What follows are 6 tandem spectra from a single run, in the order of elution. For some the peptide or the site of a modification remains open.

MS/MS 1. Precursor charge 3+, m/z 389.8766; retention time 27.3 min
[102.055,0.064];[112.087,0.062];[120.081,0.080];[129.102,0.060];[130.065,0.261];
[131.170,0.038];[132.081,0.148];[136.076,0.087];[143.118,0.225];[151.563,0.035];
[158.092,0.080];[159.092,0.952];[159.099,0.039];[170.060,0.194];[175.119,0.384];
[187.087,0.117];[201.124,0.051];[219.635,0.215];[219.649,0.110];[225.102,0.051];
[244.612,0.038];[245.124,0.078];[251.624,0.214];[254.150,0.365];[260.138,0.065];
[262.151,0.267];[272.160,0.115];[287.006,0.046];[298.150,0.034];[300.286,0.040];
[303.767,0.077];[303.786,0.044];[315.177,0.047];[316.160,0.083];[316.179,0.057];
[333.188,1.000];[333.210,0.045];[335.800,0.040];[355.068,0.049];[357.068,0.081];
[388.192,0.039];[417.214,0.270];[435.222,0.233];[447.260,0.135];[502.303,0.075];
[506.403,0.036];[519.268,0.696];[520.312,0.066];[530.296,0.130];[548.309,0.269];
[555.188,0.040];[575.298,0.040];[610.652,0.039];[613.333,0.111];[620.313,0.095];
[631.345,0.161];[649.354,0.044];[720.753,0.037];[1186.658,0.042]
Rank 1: EK[Methyl]YLTWASR 75% / E[Methyl]KYLTWASR 15%
Same sequence; the site is what is uncertain.
Measured neutral mass: 1166.608 Da
Ion assignments (top candidate): 333.188 y3, 159.092 W immonium, 519.268 y4, 175.119 y1, 254.150 b2-18, 417.214 b3-18, 548.309 b4, 262.151 y2, 435.222 b3, 251.624 y4-17^2, 631.345 b5-18, 530.296 b4-18, 272.160 b2, 620.313 y5, 136.076 Y immonium, 316.160 y3-17, 158.092 y1-17, 245.124 y2-17, 520.312 a4, 260.138 y4^2, 102.055 a1, 112.087 R-17 immonium, 316.179 b5-18^2, 315.177 y3-18, 649.354 b5

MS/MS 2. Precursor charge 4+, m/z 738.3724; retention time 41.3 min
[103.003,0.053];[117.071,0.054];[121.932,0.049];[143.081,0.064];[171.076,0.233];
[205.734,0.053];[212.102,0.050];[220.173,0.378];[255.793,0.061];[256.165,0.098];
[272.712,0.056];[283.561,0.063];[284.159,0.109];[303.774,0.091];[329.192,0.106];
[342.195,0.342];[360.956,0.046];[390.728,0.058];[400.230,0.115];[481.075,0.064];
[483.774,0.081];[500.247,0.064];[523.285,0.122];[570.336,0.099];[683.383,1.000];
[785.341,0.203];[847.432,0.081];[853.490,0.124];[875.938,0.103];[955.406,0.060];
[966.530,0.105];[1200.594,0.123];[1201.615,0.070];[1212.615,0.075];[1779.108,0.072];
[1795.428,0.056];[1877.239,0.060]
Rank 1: GPTGPIGPP[Oxidation]GPAGQP[Oxidation]GDKGEGGAP[Oxidation]GLP[Oxidation]GIAGPR 30% / GP[Oxidation]TGPIGPPGPAGQP[Oxidation]GDKGEGGAP[Oxidation]GLP[Oxidation]GIAGPR 5%
Same sequence; the site is what is uncertain.
Measured neutral mass: 2949.460 Da
Ion assignments (top candidate): 683.383 y7, 342.195 y7^2, 171.076 internal-P[Oxidation]G, 853.490 y9, 1200.594 b14, 523.285 b6, 400.230 y4, 284.159 internal-P[Oxidation]GL, 329.192 y3, 966.530 y10, 875.938 y19^2, 570.336 y6, 847.432 b10, 483.774 y10^2, 143.081 internal-P[Oxidation]G-28

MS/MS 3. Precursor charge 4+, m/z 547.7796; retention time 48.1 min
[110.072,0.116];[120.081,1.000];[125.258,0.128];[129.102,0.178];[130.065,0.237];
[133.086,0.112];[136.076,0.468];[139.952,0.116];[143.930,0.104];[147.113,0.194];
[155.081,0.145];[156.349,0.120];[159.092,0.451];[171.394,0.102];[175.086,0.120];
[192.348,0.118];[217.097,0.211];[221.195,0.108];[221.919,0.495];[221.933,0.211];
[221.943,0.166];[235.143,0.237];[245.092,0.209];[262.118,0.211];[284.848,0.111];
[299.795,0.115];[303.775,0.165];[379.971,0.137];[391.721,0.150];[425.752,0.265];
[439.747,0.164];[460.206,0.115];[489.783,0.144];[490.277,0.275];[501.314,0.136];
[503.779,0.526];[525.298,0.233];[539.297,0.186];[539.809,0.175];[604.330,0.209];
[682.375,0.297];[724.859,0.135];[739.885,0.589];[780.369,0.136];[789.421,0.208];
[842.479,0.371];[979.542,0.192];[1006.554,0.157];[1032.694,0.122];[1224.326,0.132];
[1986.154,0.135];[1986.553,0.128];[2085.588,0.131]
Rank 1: FNWYVDGVEVHNAK[Formyl]TKPR 80%
Measured neutral mass: 2187.089 Da
Ion assignments: 120.081 F immonium, 739.885 y13^2, 136.076 Y immonium, 159.092 W immonium, 842.479 y7, 682.375 y12^2, 490.277 y8^2, 262.118 b2, 604.330 y10^2, 245.092 b2-17, 789.421 y14^2, 979.542 y8, 539.809 y9^2, 501.314 y4, 110.072 H immonium

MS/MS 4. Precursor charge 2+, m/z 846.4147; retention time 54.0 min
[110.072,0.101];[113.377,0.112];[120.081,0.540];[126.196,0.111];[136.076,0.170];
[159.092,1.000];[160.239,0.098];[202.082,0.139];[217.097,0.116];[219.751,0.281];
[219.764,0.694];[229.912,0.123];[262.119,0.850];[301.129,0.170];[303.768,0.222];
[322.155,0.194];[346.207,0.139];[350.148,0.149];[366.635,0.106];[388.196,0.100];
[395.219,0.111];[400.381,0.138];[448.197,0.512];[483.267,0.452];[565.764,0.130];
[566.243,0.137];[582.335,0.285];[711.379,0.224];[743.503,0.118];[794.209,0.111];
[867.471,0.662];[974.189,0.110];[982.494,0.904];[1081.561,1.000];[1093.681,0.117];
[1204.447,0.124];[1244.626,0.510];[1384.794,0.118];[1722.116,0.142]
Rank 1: none found
Measured neutral mass: 1690.815 Da

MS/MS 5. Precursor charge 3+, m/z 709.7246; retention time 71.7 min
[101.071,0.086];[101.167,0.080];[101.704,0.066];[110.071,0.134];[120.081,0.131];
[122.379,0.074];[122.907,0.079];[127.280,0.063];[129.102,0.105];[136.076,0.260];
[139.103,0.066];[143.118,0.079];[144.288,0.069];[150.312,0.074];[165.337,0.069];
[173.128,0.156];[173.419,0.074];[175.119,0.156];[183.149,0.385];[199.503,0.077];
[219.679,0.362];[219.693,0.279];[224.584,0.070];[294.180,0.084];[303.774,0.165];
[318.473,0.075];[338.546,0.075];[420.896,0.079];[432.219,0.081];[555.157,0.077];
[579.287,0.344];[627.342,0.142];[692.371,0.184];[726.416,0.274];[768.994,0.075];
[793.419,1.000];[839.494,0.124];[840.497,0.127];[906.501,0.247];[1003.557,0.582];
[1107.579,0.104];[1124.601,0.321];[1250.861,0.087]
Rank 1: AENGK[Methyl]LVINGNPITIFQER 75% / AE[Methyl]NGKLVINGNPITIFQER 15%
Same sequence; the site is what is uncertain.
Protein match: Glyceraldehyde-3-phosphate dehydrogenase (GAPDH, P04406)
Measured neutral mass: 2126.152 Da
Ion assignments (top candidate): 793.419 y6, 1003.557 y8, 579.287 y4, 1124.601 b11, 726.416 b7, 906.501 y7, 692.371 y5, 175.119 y1, 627.342 b6, 120.081 F immonium, 840.497 b8+i, 839.494 b8, 1107.579 b11-17, 101.071 Q immonium, 432.219 y3

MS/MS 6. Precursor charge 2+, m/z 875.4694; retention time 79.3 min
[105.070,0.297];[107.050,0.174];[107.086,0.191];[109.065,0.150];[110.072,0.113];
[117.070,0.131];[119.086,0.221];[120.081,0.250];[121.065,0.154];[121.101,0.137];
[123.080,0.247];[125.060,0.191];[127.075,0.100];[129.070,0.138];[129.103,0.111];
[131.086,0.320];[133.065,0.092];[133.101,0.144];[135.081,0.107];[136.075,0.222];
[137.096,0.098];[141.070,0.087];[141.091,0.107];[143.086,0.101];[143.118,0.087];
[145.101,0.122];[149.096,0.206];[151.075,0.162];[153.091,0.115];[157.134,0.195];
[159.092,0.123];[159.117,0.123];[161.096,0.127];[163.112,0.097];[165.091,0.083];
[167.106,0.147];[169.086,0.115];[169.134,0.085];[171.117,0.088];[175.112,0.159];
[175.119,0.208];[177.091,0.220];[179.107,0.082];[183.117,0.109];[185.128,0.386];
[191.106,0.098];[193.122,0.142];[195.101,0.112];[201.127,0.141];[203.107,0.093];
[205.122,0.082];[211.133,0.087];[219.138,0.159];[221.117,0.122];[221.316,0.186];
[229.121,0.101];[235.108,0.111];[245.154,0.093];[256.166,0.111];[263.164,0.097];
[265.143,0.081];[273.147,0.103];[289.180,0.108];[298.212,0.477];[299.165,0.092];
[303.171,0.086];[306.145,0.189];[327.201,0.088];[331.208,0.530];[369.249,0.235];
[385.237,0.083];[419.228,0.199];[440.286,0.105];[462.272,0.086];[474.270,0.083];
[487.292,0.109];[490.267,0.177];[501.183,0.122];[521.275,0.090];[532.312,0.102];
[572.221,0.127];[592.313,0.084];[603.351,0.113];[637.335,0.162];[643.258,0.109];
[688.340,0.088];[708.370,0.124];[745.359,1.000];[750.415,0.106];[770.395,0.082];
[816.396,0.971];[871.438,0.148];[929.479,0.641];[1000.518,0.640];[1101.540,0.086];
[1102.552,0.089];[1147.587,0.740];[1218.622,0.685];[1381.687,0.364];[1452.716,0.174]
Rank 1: ALLAYAFALAGNQDK[Formyl]R 90%
Mods: formylation on K15
Calculated mass: 1748.9210 Da
Explained intensity: 48%
Protein match: Alpha-2-macroglobulin (A2M, P01023)
Measured neutral mass: 1748.924 Da
Ion assignments: 745.359 y6, 816.396 y7, 1147.587 y10, 1218.622 y11, 929.479 y8, 1000.518 y9, 331.208 y2, 298.212 b3, 185.128 b2, 1381.687 y12, 120.081 F immonium, 369.249 b4, 136.075 Y immonium, 175.119 y1, 419.228 internal-LAYA, 157.134 a2, 306.145 internal-AYA, 1452.716 y13, 603.351 b6, 256.166 internal-ALA, 235.108 internal-AY, 750.415 b7, 532.312 b5, 688.340 y5

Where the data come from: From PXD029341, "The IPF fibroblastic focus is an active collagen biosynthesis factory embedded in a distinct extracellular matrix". Source species: Homo sapiens. Laser capture microdissection coupled proteomics of lung tissue regions from idiopathic pulmonary fibrosis (IPF) specimens: fibroblastic focus, mature scar and adjacent alveoli, compared with alveoli from non-fibrotic controls. The study asks how protein composition differs between these spatial regions. The sample: material: lung tissue, laser capture microdissected; clinical group: idiopathic pulmonary fibrosis. Protein cleavage by trypsin. Setup: Q Exactive HF, HCD.